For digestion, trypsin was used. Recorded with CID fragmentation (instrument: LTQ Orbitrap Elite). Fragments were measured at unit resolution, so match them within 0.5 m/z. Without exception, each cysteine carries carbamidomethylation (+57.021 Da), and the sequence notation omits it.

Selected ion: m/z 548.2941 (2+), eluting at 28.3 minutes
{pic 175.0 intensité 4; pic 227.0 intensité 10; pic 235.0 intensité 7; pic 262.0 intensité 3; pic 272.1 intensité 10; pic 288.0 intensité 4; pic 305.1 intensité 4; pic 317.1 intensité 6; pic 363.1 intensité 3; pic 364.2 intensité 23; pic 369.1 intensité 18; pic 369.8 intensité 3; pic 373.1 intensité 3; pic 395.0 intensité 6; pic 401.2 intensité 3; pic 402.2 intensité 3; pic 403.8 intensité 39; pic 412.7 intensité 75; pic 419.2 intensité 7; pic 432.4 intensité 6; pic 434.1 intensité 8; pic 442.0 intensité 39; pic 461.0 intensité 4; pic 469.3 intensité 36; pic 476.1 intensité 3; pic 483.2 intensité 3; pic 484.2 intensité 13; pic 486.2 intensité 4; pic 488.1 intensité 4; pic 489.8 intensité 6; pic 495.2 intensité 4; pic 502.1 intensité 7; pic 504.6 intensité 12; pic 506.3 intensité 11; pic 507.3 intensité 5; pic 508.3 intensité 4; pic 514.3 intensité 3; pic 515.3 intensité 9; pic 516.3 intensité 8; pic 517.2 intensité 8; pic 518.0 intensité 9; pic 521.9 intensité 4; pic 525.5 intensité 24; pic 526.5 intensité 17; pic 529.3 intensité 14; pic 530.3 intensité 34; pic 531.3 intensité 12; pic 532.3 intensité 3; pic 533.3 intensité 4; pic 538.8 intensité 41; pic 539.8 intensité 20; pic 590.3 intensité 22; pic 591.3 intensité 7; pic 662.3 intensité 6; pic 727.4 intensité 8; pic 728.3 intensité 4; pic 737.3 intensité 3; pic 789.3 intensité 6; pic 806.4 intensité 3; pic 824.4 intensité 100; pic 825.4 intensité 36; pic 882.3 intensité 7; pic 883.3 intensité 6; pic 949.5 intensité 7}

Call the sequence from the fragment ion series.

In neutral form, the 2+ precursor at m/z 548.2941 has a mass of 1094.574 Da.

With water plus a proton (19.018) as the starting point, the y ladder from the C-terminus reads:
y2 262.0: +243.0 = a gap consistent with D + K/Q, or E + N, or G + W, or R + S
y3 363.1: +101.1 = T
y4 434.1: +71.0 = A
y5 533.3: +99.2 = V
y6 590.3: +57.0 = G
y7 727.4: +137.1 = H
y8 824.4: +97.0 = P
From the last y ion to the whole peptide (MH+): 271.2 = a gap consistent with D + R

The b ions, taken from the N-terminus, build up from a proton (1.007):
b? 272.1: +271.1 = a gap consistent with D + R
b? 369.1: +97.0 = P
b? 506.3: +137.2 = H
b? 662.3: +156.0 = a gap consistent with R, or G + V
b? 949.5: +287.2 = a gap consistent with M + R, or T + W
MH+ - H2O - last b ion: 128.1 = K/Q

Between the cleavages of b 949.5 and y 262.0, by the precursor mass: 114.9 = D

What the steps support is [271.1]PHGVATD(K/Q); they leave the rest open.

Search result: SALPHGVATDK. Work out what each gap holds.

271.1: SAL, 271.153 by calculation
Total: 1094.572 Da calculated, 1094.574 Da from the precursor.

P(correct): 0.99
Peak labels: y8 824.4, y8++ 412.7, y8-H2O++ 403.8, y8 13C 825.4, y9++ 469.3, y7++ 364.2, y6 590.3, b4 369.1, b5 506.3, b3 272.1, y5-H2O 515.3, y4 434.1, y7 727.4, b10 949.5, y6 13C 591.3, b7 662.3, y7 13C 728.3, b5-H2O 488.1, y5 533.3, y3 363.1, y2 262.0